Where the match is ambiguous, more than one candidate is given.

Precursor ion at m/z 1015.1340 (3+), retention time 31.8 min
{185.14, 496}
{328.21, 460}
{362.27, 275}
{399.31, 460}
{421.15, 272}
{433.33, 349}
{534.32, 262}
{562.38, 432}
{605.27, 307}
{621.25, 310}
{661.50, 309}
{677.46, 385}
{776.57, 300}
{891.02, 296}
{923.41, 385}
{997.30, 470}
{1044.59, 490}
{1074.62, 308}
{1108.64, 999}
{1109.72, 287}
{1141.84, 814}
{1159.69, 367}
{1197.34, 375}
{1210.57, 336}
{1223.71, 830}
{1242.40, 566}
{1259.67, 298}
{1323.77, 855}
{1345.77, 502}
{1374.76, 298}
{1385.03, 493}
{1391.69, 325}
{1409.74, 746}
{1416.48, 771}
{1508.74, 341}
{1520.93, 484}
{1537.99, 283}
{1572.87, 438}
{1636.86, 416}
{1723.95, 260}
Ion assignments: 362.27: y3 +TNK | 433.33: y4 +A | 677.46: y6 +DE | 776.57: y7 +V | 923.41: y8 +M[+15.9949] | 1108.64: y10 +GQ | 1223.71: y11 +D | 1409.74: y13 +SV | 1508.74: y14 +V | 1636.86: y16 +GA | 1141.84: y22++ | 1416.48: y27++ | 328.21: b3 +IVD | 399.31: b4 +A | 997.30: b20++ | 185.14: a2 | 534.32: a5 | 562.38: y5 or b5 | 1391.69: y13-H2O or b27++ | 1109.72: y10 iso1
Peptide matches:
- IVDAYAEAMEEGKGAVSVDGQM[+15.9949]VDEATNK (confidence 99%)
Modifications: oxidation on M22 | Precursor mass error: +0.1 ppm | Order taken from the database: I1-V2, Y5-E7, A8-K13, G14-A15, S17-V18, D24-E25, T27-K29

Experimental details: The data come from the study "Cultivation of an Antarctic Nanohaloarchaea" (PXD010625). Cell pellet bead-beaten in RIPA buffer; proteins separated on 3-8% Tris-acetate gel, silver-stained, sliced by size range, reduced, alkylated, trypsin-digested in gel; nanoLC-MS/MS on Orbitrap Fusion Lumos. The sample: run type: fraction series; organism: Candidatus Nanohaloarchaeum antarcticus with Halorubrum lacusprofundi (enrichment co-culture); material: cells (whole cell protein extract); extract: SDS-PAGE gel slice, in-gel trypsin digest; fraction: gel slice above 315 kDa. Digestion protease: trypsin. MS used: Orbitrap Fusion Lumos. Expect fragment mass errors of up to 0.5 m/z.